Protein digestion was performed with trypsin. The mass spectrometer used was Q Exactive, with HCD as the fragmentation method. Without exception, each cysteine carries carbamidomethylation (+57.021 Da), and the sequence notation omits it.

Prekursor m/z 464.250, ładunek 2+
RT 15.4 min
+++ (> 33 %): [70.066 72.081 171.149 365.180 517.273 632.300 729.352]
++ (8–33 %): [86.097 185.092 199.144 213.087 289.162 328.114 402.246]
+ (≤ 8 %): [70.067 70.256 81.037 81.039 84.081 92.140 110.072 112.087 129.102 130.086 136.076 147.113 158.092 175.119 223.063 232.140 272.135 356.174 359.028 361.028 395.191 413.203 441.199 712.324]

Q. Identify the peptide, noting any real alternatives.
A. VVPDDIGGR
Match confidence: 0.99

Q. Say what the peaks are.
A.
70.066 imm P
72.081 imm V
86.097 imm L/I
112.087 imm R-NH3
158.092 y1-NH3
171.149 a2
175.119 y1
185.092 internal PD-CO
199.144 b2
213.087 internal PD
232.140 y2
272.135 y3-NH3
289.162 y3
328.114 internal PDD
356.174 y7-H2O++
365.180 y7++
402.246 y4
441.199 internal PDDI
517.273 y5
632.300 y6
712.324 y7-NH3
729.352 y7

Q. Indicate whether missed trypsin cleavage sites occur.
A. None were missed.